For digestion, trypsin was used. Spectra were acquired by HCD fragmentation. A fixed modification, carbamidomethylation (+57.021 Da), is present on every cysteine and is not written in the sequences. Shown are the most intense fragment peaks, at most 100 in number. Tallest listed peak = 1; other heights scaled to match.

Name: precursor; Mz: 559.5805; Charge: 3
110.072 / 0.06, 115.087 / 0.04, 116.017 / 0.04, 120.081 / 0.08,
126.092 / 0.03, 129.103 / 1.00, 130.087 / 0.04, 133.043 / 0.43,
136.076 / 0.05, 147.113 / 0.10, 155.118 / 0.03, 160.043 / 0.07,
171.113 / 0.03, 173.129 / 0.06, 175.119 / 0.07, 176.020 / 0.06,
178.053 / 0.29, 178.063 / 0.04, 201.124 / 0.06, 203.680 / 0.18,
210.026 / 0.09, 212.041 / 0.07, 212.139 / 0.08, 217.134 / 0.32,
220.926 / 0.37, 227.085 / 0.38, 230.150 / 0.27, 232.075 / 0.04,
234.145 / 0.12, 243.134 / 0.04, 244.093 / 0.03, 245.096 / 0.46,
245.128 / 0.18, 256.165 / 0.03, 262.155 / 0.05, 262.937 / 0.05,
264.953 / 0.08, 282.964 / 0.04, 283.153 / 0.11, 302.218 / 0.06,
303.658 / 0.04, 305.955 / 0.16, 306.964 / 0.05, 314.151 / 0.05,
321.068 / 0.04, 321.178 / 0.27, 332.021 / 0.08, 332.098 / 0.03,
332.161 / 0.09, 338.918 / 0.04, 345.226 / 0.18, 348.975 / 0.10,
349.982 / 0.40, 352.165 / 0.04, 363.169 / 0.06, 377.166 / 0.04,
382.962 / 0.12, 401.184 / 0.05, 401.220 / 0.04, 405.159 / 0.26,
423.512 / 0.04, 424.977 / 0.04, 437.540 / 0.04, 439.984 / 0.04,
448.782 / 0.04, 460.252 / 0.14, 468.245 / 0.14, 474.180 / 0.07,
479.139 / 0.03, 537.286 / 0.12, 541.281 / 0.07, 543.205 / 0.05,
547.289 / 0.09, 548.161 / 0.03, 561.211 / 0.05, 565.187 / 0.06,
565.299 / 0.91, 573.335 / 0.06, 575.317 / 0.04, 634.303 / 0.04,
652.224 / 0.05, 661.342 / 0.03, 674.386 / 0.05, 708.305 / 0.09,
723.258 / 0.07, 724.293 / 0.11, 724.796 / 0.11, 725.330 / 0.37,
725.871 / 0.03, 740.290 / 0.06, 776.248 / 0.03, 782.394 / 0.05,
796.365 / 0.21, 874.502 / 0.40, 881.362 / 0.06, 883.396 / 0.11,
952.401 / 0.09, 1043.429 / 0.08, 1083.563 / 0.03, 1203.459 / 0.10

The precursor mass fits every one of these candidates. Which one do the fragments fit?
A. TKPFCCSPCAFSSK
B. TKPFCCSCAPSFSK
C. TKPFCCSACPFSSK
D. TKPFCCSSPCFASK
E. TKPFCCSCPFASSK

C. The matched b and y ions number 12 for A, 13 for B, 17 for C, 10 for D and 11 for E.

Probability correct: 99%
Peak assignments: 129.103 y1-H2O, 565.299 y5, 133.043 Imm-C(cam), 725.330 y6, 230.150 b2, 321.178 y3, 405.159 internal-PFC, 796.365 y7, 468.245 y4, 234.145 y2, 724.796 y12 2+ M+1, 883.396 y8, 724.293 y12 2+, 283.153 y5 2+, 147.113 y1, 1203.459 y10, 547.289 y5-H2O, 952.401 b8, 332.161 internal-PFS, 708.305 y6-NH3, 212.139 b2-H2O, 1043.429 y9, 120.081 Imm-F, 723.258 internal-PFCCSA, 363.169 y6 2+, 881.362 b7, 565.187 internal-PFCC, 652.224 internal-PFCCS, 314.151 internal-PFS-H2O, 634.303 b5, 130.087 y1-NH3, 479.139 internal-CCSA